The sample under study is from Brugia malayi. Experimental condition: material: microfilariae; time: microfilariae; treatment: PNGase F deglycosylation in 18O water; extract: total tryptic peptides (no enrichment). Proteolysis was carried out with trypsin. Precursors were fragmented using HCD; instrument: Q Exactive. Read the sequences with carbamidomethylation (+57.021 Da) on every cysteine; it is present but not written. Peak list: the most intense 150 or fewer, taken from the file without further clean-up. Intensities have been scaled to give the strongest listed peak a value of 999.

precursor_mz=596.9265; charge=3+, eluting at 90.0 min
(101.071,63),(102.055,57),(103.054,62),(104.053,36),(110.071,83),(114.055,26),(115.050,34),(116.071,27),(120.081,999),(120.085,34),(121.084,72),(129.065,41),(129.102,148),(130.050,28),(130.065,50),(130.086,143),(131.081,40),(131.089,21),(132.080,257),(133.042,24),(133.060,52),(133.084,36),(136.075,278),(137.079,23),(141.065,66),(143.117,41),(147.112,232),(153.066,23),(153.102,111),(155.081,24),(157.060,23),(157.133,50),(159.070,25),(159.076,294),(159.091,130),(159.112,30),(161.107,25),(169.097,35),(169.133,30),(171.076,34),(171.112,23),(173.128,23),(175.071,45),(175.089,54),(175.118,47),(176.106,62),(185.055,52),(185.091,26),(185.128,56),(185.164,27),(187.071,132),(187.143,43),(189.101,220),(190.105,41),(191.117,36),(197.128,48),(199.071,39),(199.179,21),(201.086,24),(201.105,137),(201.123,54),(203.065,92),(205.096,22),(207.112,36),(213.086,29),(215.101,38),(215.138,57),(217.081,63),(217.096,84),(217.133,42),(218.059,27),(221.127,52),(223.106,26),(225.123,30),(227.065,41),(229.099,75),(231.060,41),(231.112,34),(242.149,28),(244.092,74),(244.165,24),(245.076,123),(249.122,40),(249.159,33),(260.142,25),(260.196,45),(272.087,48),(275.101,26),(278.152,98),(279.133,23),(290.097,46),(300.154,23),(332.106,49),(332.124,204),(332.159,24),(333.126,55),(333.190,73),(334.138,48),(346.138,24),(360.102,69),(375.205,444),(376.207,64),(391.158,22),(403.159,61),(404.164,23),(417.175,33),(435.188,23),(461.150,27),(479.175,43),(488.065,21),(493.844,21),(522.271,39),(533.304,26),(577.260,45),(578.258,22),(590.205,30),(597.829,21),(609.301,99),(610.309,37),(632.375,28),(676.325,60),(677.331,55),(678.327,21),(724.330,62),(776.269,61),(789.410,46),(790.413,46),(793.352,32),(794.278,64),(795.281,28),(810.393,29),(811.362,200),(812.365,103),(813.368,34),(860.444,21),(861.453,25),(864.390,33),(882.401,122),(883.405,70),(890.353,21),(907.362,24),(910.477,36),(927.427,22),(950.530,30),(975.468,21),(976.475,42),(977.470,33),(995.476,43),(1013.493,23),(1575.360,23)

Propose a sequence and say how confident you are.
DAFTDDELASDSFPMK [very high, 99%]

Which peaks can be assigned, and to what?
immonium E 102.055; immonium M 104.053; immonium F 120.081; immonium F isotope 121.084; y1-18 129.102; y1-17 130.086; y1-17 isotope 131.089; y1 147.112; a2 159.076; b2 187.071; y2-18 260.142; int. SDS-18 272.087; y2 278.152; int. SDS 290.097; int. TDD 332.106; int. SFP 332.159; b3 334.138; int. DDE 360.102; y3 375.205; y3 isotope 376.207; b4-18 417.175; b4 435.188; int. TDDE 461.150; int. FTDD 479.175; y4 522.271; y5 609.301; y5 isotope 610.309; y6 724.330; b7-18 776.269; y7-18 793.352; b7 794.278; b7 isotope 795.281; y7 811.362; y7 isotope 812.365; y7 2nd isotope 813.368; y8-18 864.390; y8 882.401; y8 isotope 883.405; b8 907.362; y9 995.476

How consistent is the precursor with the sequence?
The computed m/z is 596.9259; the error is therefore +0.9 ppm.

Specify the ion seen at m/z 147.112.
The peak at m/z 147.112 is the ion y1, which here means the last residue (K), charge 1+.

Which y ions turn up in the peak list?
y1, y2, y3, y4, y5, y6, y7, y8 and y9.